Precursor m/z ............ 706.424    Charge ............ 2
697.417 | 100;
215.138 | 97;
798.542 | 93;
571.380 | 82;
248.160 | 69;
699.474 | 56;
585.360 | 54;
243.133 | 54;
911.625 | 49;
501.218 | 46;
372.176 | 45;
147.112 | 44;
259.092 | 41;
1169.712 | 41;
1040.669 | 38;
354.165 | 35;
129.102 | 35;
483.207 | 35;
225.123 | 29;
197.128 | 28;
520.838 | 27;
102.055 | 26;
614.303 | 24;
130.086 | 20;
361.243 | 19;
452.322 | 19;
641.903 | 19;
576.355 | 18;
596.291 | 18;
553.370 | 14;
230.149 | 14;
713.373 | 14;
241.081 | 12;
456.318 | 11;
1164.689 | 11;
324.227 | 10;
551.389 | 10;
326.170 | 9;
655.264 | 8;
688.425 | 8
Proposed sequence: ELEEIVKPIITK, confident, 99%
Mods: none; Bonds covered: 10 of 11; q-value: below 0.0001; From protein: Endoplasmic reticulum chaperone BIP (NEZAVI_LOCUS11032, A0A9P0HHD9); Organism: Nezara viridula
Assignments: a1 = 102.06, y1-18 = 129.10, y1-17 = 130.09, y1 = 147.11, a2 = 215.14, b2-18 = 225.12, y2-18 = 230.15, internal-EE-18 = 241.08, b2 = 243.13, y2 = 248.16, internal-EE = 259.09, internal-PII = 324.23, b3-18 = 354.17, y3 = 361.24, b3 = 372.18, internal-KPII = 452.32, y8(2+) = 456.32, b4-18 = 483.21, b4 = 501.22, y9(2+) = 520.84, y5-18 = 553.37, y5 = 571.38, y10-18(2+) = 576.36, y10(2+) = 585.36, b5-18 = 596.29, b5 = 614.30, y11(2+) = 641.90, parent-18(2+) = 697.42, y6 = 699.47, b6 = 713.37, y7 = 798.54, y8 = 911.63, y9 = 1040.67, b10 = 1164.69, y10 = 1169.71

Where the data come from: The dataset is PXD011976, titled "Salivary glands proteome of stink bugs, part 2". The sample originates from Nezara viridula. Recorded for this sample: material: salivary glands; sex and stage: mature female; extract: soluble protein extract, trypsin digest. Cleaved with trypsin. The peptides were measured on Q Exactive Plus.